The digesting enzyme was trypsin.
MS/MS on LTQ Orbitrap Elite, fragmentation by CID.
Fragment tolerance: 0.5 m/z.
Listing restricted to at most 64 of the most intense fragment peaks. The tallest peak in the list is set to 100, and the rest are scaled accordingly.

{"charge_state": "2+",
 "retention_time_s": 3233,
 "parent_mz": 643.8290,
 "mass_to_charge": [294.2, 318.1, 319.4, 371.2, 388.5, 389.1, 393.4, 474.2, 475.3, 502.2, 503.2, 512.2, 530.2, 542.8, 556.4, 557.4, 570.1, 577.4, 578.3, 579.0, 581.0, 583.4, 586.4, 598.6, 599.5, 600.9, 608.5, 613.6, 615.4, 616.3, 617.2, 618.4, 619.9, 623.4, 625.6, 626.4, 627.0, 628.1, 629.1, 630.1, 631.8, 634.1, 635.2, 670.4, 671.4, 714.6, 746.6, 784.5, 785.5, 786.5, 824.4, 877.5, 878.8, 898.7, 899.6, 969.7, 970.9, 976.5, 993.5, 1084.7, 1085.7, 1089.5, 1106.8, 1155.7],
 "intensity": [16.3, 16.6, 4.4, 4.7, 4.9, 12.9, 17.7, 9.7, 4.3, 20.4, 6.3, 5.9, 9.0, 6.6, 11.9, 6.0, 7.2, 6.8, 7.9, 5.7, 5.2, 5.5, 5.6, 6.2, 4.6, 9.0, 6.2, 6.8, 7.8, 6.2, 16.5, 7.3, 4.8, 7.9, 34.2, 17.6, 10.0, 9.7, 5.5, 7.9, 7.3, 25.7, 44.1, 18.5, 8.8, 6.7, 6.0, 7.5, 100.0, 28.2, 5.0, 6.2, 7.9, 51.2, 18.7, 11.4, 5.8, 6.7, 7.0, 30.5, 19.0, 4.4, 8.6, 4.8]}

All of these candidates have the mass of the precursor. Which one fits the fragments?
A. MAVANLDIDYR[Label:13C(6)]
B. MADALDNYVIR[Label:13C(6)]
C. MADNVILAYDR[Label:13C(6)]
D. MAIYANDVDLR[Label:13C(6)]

Best fit: B
How many b and y ions does each candidate match? 5 for A, 17 for B, 8 for C and 9 for D.

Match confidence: 0.99
Interpreted peaks:
y(2) 294.2
b(3) 318.1
b(4)-H2O 371.2
b(4) 389.1
y(3) 393.4
a(5) 474.2
b(5) 502.2
b(5) 13C 503.2
y(9)^2+ 542.8
y(4) 556.4
y(10)^2+ 578.3
b(6) 617.2
b(6) 13C 618.4
precursor-H2O^2+ 635.2
y(5) 670.4
y(5) 13C 671.4
y(6) 785.5
y(6) 13C 786.5
b(8)-NH3 877.5
y(7) 898.7
y(7) 13C 899.6
y(8) 969.7
y(8) 13C 970.9
b(9)-NH3 976.5
b(9) 993.5
y(9) 1084.7
y(9) 13C 1085.7
b(10)-NH3 1089.5
b(10) 1106.8
y(10) 1155.7